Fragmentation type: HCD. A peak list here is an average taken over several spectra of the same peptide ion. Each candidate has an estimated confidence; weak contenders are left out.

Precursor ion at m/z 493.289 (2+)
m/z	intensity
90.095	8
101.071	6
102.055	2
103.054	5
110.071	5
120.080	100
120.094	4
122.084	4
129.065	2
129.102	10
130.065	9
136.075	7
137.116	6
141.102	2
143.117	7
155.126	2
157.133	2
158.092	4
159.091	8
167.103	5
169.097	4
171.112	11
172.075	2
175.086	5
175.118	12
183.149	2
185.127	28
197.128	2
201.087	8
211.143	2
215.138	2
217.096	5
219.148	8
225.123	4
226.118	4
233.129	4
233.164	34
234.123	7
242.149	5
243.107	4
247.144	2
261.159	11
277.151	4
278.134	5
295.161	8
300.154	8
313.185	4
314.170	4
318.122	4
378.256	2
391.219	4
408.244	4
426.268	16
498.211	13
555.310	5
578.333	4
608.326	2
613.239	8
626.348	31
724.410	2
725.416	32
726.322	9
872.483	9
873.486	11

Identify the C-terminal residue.
R, arginine.

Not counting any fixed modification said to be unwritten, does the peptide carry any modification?
Yes. What should be reported: a heavy SILAC label on R8.

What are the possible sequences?
IFVAELQR(+10) - very strong

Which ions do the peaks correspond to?
y1 = 185.127, y2 = 313.185, y3 = 426.268, y4 = 555.310, y5 = 626.348, y6 = 725.416, y7 = 872.483, b2 = 261.159, a2 = 233.164, internal VA-CO = 143.117, internal VA = 171.112, internal AE = 201.087, internal FV-CO = 219.148, internal LQ = 242.149, internal FV = 247.144, internal VAE = 300.154, internal AEL = 314.170, immonium Q = 101.071, immonium E = 102.055, immonium F = 120.080

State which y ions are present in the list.
y1, y2, y3, y4, y5, y6 and y7.